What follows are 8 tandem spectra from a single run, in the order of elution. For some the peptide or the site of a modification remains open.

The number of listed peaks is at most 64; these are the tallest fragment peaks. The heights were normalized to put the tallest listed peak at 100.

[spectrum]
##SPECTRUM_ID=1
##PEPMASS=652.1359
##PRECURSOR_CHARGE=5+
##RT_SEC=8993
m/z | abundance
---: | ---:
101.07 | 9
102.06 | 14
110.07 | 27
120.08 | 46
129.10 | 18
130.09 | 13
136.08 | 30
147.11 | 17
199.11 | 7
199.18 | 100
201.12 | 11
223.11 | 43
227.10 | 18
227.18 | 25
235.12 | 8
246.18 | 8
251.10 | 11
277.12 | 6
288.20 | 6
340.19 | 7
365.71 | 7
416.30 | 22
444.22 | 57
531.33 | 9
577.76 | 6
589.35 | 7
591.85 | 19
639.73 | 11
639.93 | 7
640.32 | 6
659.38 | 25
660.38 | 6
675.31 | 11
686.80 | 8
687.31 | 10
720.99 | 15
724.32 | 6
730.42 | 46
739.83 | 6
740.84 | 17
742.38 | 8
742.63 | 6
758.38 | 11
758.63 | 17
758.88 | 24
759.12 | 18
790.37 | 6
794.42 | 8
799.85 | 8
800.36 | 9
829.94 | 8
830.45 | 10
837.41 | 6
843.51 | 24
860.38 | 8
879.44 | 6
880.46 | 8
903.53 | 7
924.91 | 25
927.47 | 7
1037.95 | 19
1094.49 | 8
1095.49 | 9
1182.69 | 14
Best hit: LISYSYM(ox)VRGGHFAAFEEPELLAQDIRK
Confidence: 90%
Peak labels: [(101.07, "imm. Q"), (102.06, "imm. E"), (110.07, "imm. H"), (120.08, "imm. F"), (129.10, "y1-H2O"), (130.09, "y1-NH3"), (136.08, "imm. Y"), (147.11, "y1"), (199.11, "internal-EP-CO"), (199.18, "a2"), (201.12, "internal-IS"), (223.11, "internal-SY-CO"), (227.10, "internal-EP"), (227.18, "b2"), (251.10, "internal-SY"), (277.12, "internal-FE"), (340.19, "internal-PEL"), (365.71, "y6^2"), (416.30, "y3"), (531.33, "y4"), (591.85, "y10^2"), (659.38, "y5"), (730.42, "y6"), (794.42, "y13^2"), (829.94, "y14^2"), (830.45, "y14^2 M+1"), (843.51, "y7"), (927.47, "y24^3"), (1182.69, "y10")]

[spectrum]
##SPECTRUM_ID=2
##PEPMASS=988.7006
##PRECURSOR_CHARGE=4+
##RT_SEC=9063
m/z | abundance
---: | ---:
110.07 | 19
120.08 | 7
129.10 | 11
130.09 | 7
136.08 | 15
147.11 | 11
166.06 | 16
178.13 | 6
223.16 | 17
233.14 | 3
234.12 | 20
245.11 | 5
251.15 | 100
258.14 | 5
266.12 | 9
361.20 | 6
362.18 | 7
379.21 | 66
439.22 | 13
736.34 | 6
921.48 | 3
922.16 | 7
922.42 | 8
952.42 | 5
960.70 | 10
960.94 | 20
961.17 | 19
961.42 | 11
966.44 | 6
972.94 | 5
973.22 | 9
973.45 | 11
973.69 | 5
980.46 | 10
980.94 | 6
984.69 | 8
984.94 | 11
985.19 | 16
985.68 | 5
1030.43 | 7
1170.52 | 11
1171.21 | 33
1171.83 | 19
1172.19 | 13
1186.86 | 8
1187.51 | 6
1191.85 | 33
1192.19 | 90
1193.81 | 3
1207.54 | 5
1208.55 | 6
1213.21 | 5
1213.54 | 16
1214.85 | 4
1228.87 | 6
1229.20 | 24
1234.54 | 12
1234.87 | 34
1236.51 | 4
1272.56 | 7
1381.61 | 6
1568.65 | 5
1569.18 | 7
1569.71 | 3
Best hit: LHQPEEVQRGSFYAFSYYYDRAVDTDM(ox)IDYEK
Confidence: 90%
Peak labels: [(110.07, "imm. H"), (120.08, "imm. F"), (129.10, "y1-H2O"), (130.09, "y1-NH3"), (136.08, "imm. Y"), (147.11, "y1"), (223.16, "a2"), (233.14, "b2-H2O"), (251.15, "b2"), (258.14, "y2-H2O"), (361.20, "b3-H2O"), (362.18, "b3-NH3"), (379.21, "b3"), (439.22, "y3"), (736.34, "y12^2"), (966.44, "y8-CH4SO"), (1030.43, "y8"), (1191.85, "y29^3"), (1192.19, "y29^3 M+1"), (1234.54, "y30^3"), (1234.87, "y30^3 M+1"), (1272.56, "y20^2"), (1569.71, "b26^2")]

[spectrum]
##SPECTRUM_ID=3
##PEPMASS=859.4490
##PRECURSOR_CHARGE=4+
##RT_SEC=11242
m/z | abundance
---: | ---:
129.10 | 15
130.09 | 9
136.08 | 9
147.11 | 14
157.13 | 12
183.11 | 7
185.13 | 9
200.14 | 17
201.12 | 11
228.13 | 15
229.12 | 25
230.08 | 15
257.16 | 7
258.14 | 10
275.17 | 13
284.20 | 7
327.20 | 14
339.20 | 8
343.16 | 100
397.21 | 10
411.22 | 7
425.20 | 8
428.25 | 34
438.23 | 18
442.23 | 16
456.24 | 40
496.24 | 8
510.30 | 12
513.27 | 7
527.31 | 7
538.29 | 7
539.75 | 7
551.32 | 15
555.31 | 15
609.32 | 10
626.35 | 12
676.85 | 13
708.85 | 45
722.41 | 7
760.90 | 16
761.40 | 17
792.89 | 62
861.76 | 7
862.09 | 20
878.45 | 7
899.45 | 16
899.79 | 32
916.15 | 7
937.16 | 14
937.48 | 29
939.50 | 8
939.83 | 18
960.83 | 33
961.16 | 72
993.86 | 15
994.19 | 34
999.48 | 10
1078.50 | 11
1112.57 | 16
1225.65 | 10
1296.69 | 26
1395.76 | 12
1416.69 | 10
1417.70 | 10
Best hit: LDNLVAILDINRLGQSDPAPLQHQM(ox)DIYQK
Confidence: 90%
Peak labels: [(129.10, "y1-H2O"), (130.09, "y1-NH3"), (136.08, "imm. Y"), (147.11, "y1"), (157.13, "internal-AI-CO"), (185.13, "internal-AI"), (200.14, "internal-NL-CO"), (201.12, "a2"), (228.13, "internal-NL"), (229.12, "b2"), (230.08, "internal-DN"), (257.16, "y2-H2O"), (258.14, "y2-NH3"), (275.17, "y2"), (284.20, "internal-LVA"), (327.20, "internal-NLV"), (339.20, "internal-PLQ"), (343.16, "b3"), (428.25, "a4"), (438.23, "y3"), (442.23, "internal-DNLV"), (456.24, "b4"), (527.31, "a5"), (538.29, "b5-NH3"), (539.75, "y8^2"), (551.32, "y4"), (555.31, "b5"), (609.32, "b6-NH3"), (626.35, "b6"), (676.85, "y11-CH4SO^2"), (708.85, "y11^2"), (722.41, "b7-NH3"), (760.90, "y13-CH4SO^2"), (761.40, "y13-CH4SO^2 M+1"), (792.89, "y13^2"), (861.76, "y22^3"), (862.09, "y22^3 M+1"), (899.45, "y23^3"), (899.79, "y23^3 M+1"), (960.83, "y25^3"), (961.16, "y25^3 M+1"), (993.86, "y26^3"), (994.19, "y26^3 M+1"), (1078.50, "y8"), (1416.69, "y11"), (1417.70, "y11 M+1")]

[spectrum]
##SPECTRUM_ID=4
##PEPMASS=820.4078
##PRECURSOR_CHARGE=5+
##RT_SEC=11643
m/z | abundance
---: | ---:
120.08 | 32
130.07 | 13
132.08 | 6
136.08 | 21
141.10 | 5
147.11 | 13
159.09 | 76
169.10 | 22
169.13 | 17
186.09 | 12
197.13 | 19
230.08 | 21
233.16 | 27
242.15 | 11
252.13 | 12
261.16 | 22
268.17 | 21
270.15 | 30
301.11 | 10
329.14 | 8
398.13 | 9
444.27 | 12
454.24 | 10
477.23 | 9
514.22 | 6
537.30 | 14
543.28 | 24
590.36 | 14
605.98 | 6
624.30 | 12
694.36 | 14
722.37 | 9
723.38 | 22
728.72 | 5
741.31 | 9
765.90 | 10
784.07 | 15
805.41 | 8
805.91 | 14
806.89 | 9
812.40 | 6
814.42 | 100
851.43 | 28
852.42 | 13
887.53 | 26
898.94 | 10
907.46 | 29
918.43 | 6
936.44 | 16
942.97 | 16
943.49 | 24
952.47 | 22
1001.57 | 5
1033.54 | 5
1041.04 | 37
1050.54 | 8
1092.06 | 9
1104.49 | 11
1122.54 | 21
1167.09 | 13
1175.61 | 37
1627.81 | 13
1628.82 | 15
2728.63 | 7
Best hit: LFATEATSDWLNAN(deam)NVPATPVAWPSQEGQNPSLSSIRK
Confidence: 30%
Competing matches: LFATEATSDWLN(deam)ANNVPATPVAWPSQEGQNPSLSSIRK, probability 25%; LFATEATSDWLNANN(deam)VPATPVAWPSQEGQNPSLSSIRK, probability 25%; LFATEATSDWLNANNVPATPVAWPSQEGQNPSLSSIRK with an M+1 precursor, probability 10%
Peak labels (top candidate): [(120.08, "imm. F"), (141.10, "internal-PA-CO"), (147.11, "y1"), (159.09, "imm. W"), (169.10, "internal-PA"), (169.13, "internal-VP-CO"), (186.09, "internal-NA"), (197.13, "internal-VP"), (230.08, "internal-N(deam)N"), (233.16, "a2"), (252.13, "internal-PAT-H2O"), (261.16, "b2"), (268.17, "internal-VPA"), (270.15, "internal-PAT"), (301.11, "internal-NAN(deam)"), (329.14, "internal-N(deam)NV"), (444.27, "y8^2"), (537.30, "internal-PATPVA"), (543.28, "y15^3"), (590.36, "y5"), (694.36, "y19^3"), (722.37, "y13^2"), (765.90, "y14^2"), (784.07, "y22^3"), (805.41, "y15-H2O^2"), (805.91, "y15-NH3^2"), (814.42, "y15^2"), (887.53, "y8"), (898.94, "y16-NH3^2"), (907.46, "y16^2"), (918.43, "b9-H2O"), (936.44, "b9"), (942.97, "y17^2"), (1001.57, "y9"), (1041.04, "y19^2"), (1104.49, "b10-H2O"), (1167.09, "y22-NH3^2"), (1175.61, "y22^2")]

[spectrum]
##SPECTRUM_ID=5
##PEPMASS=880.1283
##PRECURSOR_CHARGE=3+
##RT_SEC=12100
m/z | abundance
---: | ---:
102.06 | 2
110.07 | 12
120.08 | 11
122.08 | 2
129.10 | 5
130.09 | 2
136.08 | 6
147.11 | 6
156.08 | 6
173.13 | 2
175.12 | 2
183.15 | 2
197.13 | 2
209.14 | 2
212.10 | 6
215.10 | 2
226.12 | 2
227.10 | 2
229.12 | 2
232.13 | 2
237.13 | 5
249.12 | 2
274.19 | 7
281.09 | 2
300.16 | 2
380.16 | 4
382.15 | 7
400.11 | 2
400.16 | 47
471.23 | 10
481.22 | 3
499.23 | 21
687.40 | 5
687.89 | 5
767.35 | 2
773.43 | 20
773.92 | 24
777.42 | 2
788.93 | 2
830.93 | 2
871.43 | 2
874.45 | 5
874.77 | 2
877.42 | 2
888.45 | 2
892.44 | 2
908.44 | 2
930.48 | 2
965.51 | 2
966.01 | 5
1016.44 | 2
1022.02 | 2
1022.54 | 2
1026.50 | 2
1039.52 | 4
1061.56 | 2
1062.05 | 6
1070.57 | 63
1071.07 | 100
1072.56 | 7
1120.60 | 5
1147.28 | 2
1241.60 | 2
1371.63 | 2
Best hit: FDHVPLATPN(deam)GDVLIRDLNFEVR
Confidence: 90%
Peak labels: [(102.06, "imm. E"), (110.07, "imm. H"), (120.08, "imm. F"), (175.12, "y1"), (197.13, "internal-VP"), (209.14, "internal-HV-CO"), (215.10, "internal-DV"), (229.12, "internal-DL"), (237.13, "internal-HV"), (274.19, "y2"), (382.15, "b3-H2O"), (400.16, "b3"), (471.23, "a4"), (481.22, "b4-H2O"), (499.23, "b4"), (687.40, "y11^2"), (687.89, "y11^2 M+1"), (773.43, "y13^2"), (773.92, "y13^2 M+1"), (777.42, "y6"), (830.93, "y14^2"), (874.45, "precursor-NH3^3"), (892.44, "y7"), (965.51, "y17^2"), (966.01, "y17^2 M+1"), (1061.56, "y19-H2O^2"), (1062.05, "y19-NH3^2"), (1070.57, "y19^2"), (1071.07, "y19^2 M+1")]

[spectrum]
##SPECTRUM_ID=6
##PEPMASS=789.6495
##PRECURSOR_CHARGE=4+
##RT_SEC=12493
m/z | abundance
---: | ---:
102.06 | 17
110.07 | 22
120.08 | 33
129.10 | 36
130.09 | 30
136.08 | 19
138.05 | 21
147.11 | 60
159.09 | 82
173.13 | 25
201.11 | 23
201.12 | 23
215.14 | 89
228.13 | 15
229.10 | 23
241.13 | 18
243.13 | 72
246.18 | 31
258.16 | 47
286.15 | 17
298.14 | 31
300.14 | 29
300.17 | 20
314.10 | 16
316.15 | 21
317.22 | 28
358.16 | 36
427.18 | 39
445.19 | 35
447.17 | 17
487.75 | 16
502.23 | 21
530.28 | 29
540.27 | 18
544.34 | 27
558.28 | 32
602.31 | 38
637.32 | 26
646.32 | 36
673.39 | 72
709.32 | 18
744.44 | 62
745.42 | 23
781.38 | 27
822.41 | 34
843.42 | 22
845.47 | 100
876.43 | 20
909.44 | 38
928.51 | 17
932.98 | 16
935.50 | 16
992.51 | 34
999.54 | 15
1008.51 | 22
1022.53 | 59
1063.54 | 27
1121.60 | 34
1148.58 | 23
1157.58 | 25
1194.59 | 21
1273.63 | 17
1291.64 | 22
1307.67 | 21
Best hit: LEDSLWVSLTDQHVQLPMAM(ox)TAENLAVK
Confidence: 99%
Peak labels: [(102.06, "imm. E"), (110.07, "imm. H"), (129.10, "y1-H2O"), (130.09, "y1-NH3"), (147.11, "y1"), (159.09, "imm. W"), (173.13, "internal-SL-CO"), (201.11, "internal-PM-CO"), (201.12, "internal-SL"), (215.14, "a2"), (228.13, "internal-VQ"), (229.10, "internal-PM"), (243.13, "b2"), (246.18, "y2"), (258.16, "internal-WV-CO"), (286.15, "internal-WV"), (298.14, "internal-DSL-H2O"), (300.14, "internal-PMA"), (300.17, "internal-LW"), (316.15, "internal-DSL"), (317.22, "y3"), (358.16, "b3"), (427.18, "b4-H2O"), (445.19, "b4"), (447.17, "internal-PMAM(ox)"), (487.75, "y9-H2O^2"), (502.23, "internal-DSLW"), (530.28, "a5"), (540.27, "b5-H2O"), (544.34, "y5"), (558.28, "b5"), (637.32, "y12-H2O^2"), (646.32, "y12^2"), (673.39, "y6"), (843.42, "b7"), (845.47, "y8"), (876.43, "b15^2"), (928.51, "y9-CH4SO"), (932.98, "b16^2"), (992.51, "y9"), (999.54, "y10-CH4SO"), (1063.54, "y10"), (1148.58, "y21-NH3^2"), (1194.59, "y11"), (1273.63, "y12-H2O"), (1291.64, "y12")]

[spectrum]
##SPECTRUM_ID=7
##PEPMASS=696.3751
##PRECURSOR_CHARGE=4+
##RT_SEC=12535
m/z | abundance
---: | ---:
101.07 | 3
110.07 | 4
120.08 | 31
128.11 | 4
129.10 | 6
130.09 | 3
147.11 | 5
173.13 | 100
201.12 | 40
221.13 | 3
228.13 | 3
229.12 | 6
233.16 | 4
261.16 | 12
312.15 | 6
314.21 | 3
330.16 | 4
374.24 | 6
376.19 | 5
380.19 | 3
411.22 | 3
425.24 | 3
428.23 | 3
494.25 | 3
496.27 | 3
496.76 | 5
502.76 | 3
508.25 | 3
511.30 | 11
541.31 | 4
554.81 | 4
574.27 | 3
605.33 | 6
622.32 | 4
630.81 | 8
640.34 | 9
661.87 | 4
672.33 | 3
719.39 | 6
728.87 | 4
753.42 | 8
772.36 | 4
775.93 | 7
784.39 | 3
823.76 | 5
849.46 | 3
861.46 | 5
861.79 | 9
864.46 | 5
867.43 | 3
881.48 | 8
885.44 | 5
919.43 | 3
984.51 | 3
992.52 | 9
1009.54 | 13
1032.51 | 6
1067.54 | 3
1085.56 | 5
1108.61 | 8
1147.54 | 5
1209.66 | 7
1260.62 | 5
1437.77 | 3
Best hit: SLIGVRNEN(deam)TFLDLTVQQIEHLNK
Confidence: 50%
Competing matches: SLIGVRN(deam)ENTFLDLTVQQIEHLNK, probability 50%
The fragments leave the site open.
Peak labels (top candidate): [(101.07, "imm. Q"), (110.07, "imm. H"), (120.08, "imm. F"), (129.10, "y1-H2O"), (130.09, "y1-NH3"), (147.11, "y1"), (173.13, "a2"), (201.12, "b2"), (228.13, "internal-VQ"), (229.12, "internal-LD"), (261.16, "y2"), (312.15, "internal-DLT-H2O"), (314.21, "b3"), (330.16, "internal-DLT"), (374.24, "y3"), (376.19, "internal-FLD"), (380.19, "internal-IEH"), (496.27, "y8-H2O^2"), (496.76, "y8-NH3^2"), (508.25, "internal-QIEH"), (511.30, "y4"), (554.81, "y9^2"), (605.33, "y10^2"), (640.34, "y5"), (661.87, "y11^2"), (719.39, "y12^2"), (753.42, "y6"), (775.93, "y13^2"), (823.76, "y21^3"), (849.46, "y14^2"), (861.46, "y22^3"), (861.79, "y22^3 M+1"), (864.46, "y7-NH3"), (881.48, "y7"), (984.51, "b9"), (992.52, "y8-NH3"), (1009.54, "y8"), (1067.54, "b10-H2O"), (1085.56, "b10"), (1108.61, "y9"), (1209.66, "y10"), (1437.77, "y12")]

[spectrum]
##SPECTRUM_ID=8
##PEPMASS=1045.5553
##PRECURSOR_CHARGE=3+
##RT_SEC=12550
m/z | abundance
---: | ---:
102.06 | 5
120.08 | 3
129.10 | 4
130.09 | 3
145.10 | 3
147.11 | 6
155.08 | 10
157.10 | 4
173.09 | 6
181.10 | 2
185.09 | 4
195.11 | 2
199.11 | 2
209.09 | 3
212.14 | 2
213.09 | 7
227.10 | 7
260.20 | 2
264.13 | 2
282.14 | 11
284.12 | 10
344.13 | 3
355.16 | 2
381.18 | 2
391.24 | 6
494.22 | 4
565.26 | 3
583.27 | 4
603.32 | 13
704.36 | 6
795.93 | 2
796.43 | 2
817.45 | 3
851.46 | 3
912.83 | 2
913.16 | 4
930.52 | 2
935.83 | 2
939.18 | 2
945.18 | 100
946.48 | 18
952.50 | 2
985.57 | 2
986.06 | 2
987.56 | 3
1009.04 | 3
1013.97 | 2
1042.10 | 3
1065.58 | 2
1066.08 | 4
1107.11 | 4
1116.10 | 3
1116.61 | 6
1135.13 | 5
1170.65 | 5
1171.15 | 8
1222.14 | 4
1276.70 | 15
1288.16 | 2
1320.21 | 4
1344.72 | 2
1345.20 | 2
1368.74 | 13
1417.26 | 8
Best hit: ATEPPSPDAGELSLASRLVQQGLLTPDMLK
Confidence: 99%
Peak labels: [(102.06, "imm. E"), (129.10, "y1-H2O"), (130.09, "y1-NH3"), (145.10, "a2"), (147.11, "y1"), (155.08, "b2-H2O"), (157.10, "internal-PS-CO"), (173.09, "b2"), (181.10, "internal-TP-H2O"), (185.09, "internal-PS"), (195.11, "internal-PP"), (199.11, "internal-TP"), (209.09, "internal-EP-H2O"), (213.09, "internal-PD"), (227.10, "internal-EP"), (260.20, "y2"), (264.13, "internal-PPS-H2O"), (282.14, "internal-PPS"), (284.12, "b3-H2O"), (344.13, "internal-PDM"), (381.18, "b4-H2O"), (391.24, "y3"), (494.22, "internal-PPSPD"), (565.26, "b6-H2O"), (583.27, "b6"), (603.32, "y5"), (704.36, "y6"), (817.45, "y7"), (930.52, "y8"), (946.48, "b19^2"), (985.57, "y18^2"), (987.56, "y9"), (1042.10, "y19^2"), (1135.13, "y21^2"), (1170.65, "y22^2"), (1171.15, "y22^2 M+1"), (1276.70, "y24^2"), (1320.21, "y25^2"), (1368.74, "y26^2"), (1417.26, "y27^2")]

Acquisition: Material from Homo sapiens was analysed. Proteolytic enzyme: trypsin. Ions fragmented via HCD.